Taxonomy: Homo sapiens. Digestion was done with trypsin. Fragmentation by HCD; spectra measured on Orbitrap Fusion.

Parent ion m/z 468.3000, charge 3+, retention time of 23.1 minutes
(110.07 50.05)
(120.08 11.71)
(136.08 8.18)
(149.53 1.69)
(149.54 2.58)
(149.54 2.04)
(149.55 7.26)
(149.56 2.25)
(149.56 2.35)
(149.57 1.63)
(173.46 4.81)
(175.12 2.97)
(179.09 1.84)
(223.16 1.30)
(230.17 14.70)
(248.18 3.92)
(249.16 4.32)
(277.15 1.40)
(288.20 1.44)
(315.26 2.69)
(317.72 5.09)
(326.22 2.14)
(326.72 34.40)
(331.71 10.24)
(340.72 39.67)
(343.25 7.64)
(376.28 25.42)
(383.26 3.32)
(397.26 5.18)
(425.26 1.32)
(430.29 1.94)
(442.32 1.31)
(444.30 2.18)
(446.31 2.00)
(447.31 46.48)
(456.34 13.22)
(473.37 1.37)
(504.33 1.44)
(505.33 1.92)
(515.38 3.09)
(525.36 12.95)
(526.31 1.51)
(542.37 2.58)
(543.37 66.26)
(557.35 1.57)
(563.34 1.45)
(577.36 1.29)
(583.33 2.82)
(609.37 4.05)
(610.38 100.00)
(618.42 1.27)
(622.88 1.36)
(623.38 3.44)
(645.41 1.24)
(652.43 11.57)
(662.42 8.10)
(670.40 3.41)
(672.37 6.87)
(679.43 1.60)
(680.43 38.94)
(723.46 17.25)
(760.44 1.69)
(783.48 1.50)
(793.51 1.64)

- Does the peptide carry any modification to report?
  Yes; a TMT 6/10/11-plex tag on the N-terminus and a TMT 6/10/11-plex tag on K8.

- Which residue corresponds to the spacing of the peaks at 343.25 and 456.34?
  The gap amounts to 113.09; the matching residue is leucine or isoleucine (L/I) at residue mass 113.08.

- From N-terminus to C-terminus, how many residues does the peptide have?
  Residue count: 8.

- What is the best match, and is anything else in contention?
  (tmt)-ILSHIYAK(tmt) (0.99)

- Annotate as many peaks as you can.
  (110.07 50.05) [imm. H]
(120.08 11.71) [n/a]
(136.08 8.18) [imm. Y]
(149.53 1.69) [n/a]
(149.54 2.58) [n/a]
(149.54 2.04) [n/a]
(149.55 7.26) [n/a]
(149.56 2.25) [n/a]
(149.56 2.35) [n/a]
(149.57 1.63) [n/a]
(173.46 4.81) [n/a]
(175.12 2.97) [n/a]
(179.09 1.84) [n/a]
(223.16 1.30) [n/a]
(230.17 14.70) [cleaved tag]
(248.18 3.92) [n/a]
(249.16 4.32) [internal-IY-CO]
(277.15 1.40) [internal-IY]
(288.20 1.44) [n/a]
(315.26 2.69) [a1]
(317.72 5.09) [n/a]
(326.22 2.14) [n/a]
(326.72 34.40) [n/a]
(331.71 10.24) [b4-H2O 2+]
(340.72 39.67) [b4 2+]
(343.25 7.64) [b1]
(376.28 25.42) [y1]
(383.26 3.32) [n/a]
(397.26 5.18) [b5 2+]
(425.26 1.32) [n/a]
(430.29 1.94) [y2-NH3]
(442.32 1.31) [n/a]
(444.30 2.18) [n/a]
(446.31 2.00) [n/a]
(447.31 46.48) [y2]
(456.34 13.22) [b2]
(473.37 1.37) [n/a]
(504.33 1.44) [n/a]
(505.33 1.92) [n/a]
(515.38 3.09) [a3]
(525.36 12.95) [b3-H2O]
(526.31 1.51) [n/a]
(542.37 2.58) [n/a]
(543.37 66.26) [b3]
(557.35 1.57) [n/a]
(563.34 1.45) [n/a]
(577.36 1.29) [n/a]
(583.33 2.82) [n/a]
(609.37 4.05) [n/a]
(610.38 100.00) [y3]
(618.42 1.27) [n/a]
(622.88 1.36) [n/a]
(623.38 3.44) [n/a]
(645.41 1.24) [n/a]
(652.43 11.57) [a4]
(662.42 8.10) [b4-H2O]
(670.40 3.41) [n/a]
(672.37 6.87) [n/a]
(679.43 1.60) [n/a]
(680.43 38.94) [b4]
(723.46 17.25) [y4]
(760.44 1.69) [n/a]
(783.48 1.50) [n/a]
(793.51 1.64) [b5]

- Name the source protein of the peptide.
  Phosphorylase b kinase regulatory subunit alpha, liver isoform (PHKA2, P46019), residues 478 to 485.